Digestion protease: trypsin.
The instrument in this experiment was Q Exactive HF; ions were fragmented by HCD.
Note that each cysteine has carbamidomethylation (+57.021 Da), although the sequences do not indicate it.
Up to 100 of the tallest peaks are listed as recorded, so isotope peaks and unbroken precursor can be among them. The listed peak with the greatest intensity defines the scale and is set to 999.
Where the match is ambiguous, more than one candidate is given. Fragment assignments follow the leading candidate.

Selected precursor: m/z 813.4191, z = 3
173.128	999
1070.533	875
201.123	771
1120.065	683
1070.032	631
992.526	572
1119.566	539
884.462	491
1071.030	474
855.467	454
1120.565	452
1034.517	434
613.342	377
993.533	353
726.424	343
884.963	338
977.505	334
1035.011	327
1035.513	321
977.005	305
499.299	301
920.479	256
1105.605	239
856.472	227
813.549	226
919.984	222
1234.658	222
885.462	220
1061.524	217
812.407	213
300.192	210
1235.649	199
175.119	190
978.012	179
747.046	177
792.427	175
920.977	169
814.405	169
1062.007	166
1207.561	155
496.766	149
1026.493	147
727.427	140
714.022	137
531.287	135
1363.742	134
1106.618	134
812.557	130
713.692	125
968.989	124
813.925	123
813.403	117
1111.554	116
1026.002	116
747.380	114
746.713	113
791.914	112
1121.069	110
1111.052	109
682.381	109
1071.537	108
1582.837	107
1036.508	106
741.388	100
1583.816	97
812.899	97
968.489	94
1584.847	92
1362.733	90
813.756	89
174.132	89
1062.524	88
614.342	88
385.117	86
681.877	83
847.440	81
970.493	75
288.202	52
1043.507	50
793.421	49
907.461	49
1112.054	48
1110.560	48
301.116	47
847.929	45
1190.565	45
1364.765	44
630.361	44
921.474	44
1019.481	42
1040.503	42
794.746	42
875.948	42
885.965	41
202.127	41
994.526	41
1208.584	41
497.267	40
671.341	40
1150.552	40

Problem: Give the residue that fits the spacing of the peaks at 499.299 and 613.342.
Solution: The gap amounts to 114.043; the matching residue is asparagine (N) at residue mass 114.043.

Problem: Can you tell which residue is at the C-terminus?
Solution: Arginine (R)

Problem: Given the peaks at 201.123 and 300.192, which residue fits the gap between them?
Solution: The observed gap, 99.069, agrees with the residue mass of valine (V), 99.068.

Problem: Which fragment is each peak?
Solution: 175.119 y(1); 288.202 y(2); 499.299 y(4); 613.342 y(5); 726.424 y(6); 855.467 y(7); 992.526 y(8); 496.766 y(8)^2; 1105.605 y(9); 1234.658 y(10); 1362.733 y(11); 681.877 y(11)^2; 1582.837 y(13); 791.914 y(13)^2; 884.462 y(15)^2; 919.984 y(16)^2; 977.005 y(17)^2; 1034.517 y(18)^2; 1070.032 y(19)^2; 713.692 y(19)^3; 1119.566 y(20)^2; 746.713 y(20)^3; 201.123 b(2); 300.192 b(3); 671.341 b(7); 847.440 y(14)-NH3^2; 875.948 y(15)-NH3^2; 968.489 y(17)-NH3^2; 1026.002 y(18)-NH3^2; 1061.524 y(19)-NH3^2; 1110.560 y(20)-H2O^2; 1111.052 y(20)-NH3^2; 173.128 a(2); 301.116 int(ADN); 174.132 a(2) iso1; 202.127 b(2) iso1; 497.267 y(8)^2 iso1; 614.342 y(5) iso1; 682.381 y(11)^2 iso1; 714.022 y(19)^3 iso1; 727.427 y(6) iso1; 747.046 y(20)^3 iso1; 747.380 y(20)^3 iso2; 856.472 y(7) iso1; 884.963 y(15)^2 iso1; 885.462 y(15)^2 iso2; 885.965 y(15)^2 iso3; 920.479 y(16)^2 iso1; 920.977 y(16)^2 iso2; 921.474 y(16)^2 iso3; 968.989 y(17)-NH3^2 iso1; 977.505 y(17)^2 iso1; 978.012 y(17)^2 iso2; 993.533 y(8) iso1; 1035.011 y(18)^2 iso1; 1035.513 y(18)^2 iso2; 1070.533 y(19)^2 iso1; 1071.030 y(19)^2 iso2; 1071.537 y(19)^2 iso3; 1106.618 y(9) iso1; 1111.554 y(20)-NH3^2 iso1; 1112.054 y(20)-NH3^2 iso2; 1120.065 y(20)^2 iso1; 1120.565 y(20)^2 iso2; 1121.069 y(20)^2 iso3; 1363.742 y(11) iso1

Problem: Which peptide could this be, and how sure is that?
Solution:
* TVVADNAGQGYKEIHEINPNLR (prob. 0.99)